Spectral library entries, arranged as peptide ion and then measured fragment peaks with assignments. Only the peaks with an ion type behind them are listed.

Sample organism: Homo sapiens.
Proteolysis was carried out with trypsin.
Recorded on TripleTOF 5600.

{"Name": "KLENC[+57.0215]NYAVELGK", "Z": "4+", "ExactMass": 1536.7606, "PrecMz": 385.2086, "peaks": [[976.4388, 26, "b8-NH3"], [759.3553, 35, "b6"], [616.3729, 34, "y6"], [545.3246, 35, "y5"], [485.2746, 31, "b4"], [447.2381, 17, "y8++"], [446.2549, 65, "y4"], [428.2535, 100, "y4-H2O"], [371.2359, 38, "b3"], [353.2175, 17, "b3-H2O"], [317.2121, 71, "y3"], [242.1832, 21, "b2"], [186.1189, 38, "b3++"], [86.0935, 79, "imm L/I"], [84.0798, 38, "imm K-NH3"]]}
Match confidence: fairly high, 85%

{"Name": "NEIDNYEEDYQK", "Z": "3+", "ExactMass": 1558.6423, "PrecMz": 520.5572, "peaks": [[1203.5027, 14, "y9"], [811.3453, 15, "y6"], [793.3452, 27, "y6-H2O"], [749.3174, 20, "b6"], [732.2894, 18, "b6-NH3"], [682.3078, 100, "y5"], [664.3004, 33, "y5-H2O"], [586.2354, 24, "b5"], [553.2701, 31, "y4"], [536.2214, 13, "y8-NH3++"], [455.1733, 13, "b4-NH3"], [438.2355, 38, "y3"], [393.1435, 14, "int DNY"], [357.1818, 28, "b3"], [275.1718, 17, "y2"], [258.1429, 28, "y2-NH3"], [257.1595, 25, "y2-H2O"], [244.0935, 55, "b2"]]}
Match confidence: high, 99%

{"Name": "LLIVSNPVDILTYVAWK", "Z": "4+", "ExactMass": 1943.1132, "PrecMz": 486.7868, "peaks": [[1108.6196, 25, "y9"], [1064.6554, 13, "b10"], [975.5768, 13, "y8-H2O"], [951.5540, 28, "b9"], [934.5306, 18, "b9-NH3"], [880.5016, 30, "y7"], [767.4081, 39, "y6"], [666.3556, 41, "y5"], [643.8745, 15, "y11-H2O++"], [640.4118, 28, "b6"], [623.3860, 30, "b6-NH3"], [622.3807, 16, "b6-H2O"], [538.3244, 18, "int PVDIL"], [526.3636, 21, "b5"], [503.2996, 92, "y4"], [435.2229, 18, "int TYVA"], [404.2315, 100, "y3"], [364.1907, 10, "int TYV"], [357.1930, 11, "int VAW"], [340.2585, 30, "b3"], [316.1697, 28, "y2-NH3"], [312.1552, 59, "int PVD"], [229.1174, 22, "int DI"], [227.1778, 72, "b2"], [199.1818, 31, "a2"], [197.1284, 13, "int PV"], [169.1337, 18, "int PV-CO"], [159.0915, 23, "imm W"], [147.1120, 15, "y1"], [86.0948, 63, "imm L/I"]]}
Match confidence: fairly high, 95%

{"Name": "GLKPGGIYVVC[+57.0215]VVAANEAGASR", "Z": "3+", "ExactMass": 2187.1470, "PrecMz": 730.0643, "peaks": [[1303.6602, 13, "y13"], [1243.6714, 30, "b12"], [1144.6479, 16, "b11"], [984.6052, 29, "b10"], [945.4902, 73, "y19++"], [945.4598, 72, "y10"], [928.4681, 14, "y10-NH3"], [885.5342, 57, "b9"], [846.4088, 100, "y9"], [786.4618, 40, "b8"], [775.3699, 77, "y8"], [704.3311, 36, "y7"], [623.3937, 34, "b7"], [622.3505, 14, "b12++"], [590.2837, 36, "y6"], [587.3240, 43, "int PGGIYV"], [461.2538, 72, "y5"], [390.2194, 34, "y4"], [136.0769, 24, "imm Y"]]}
Match confidence: high, 99%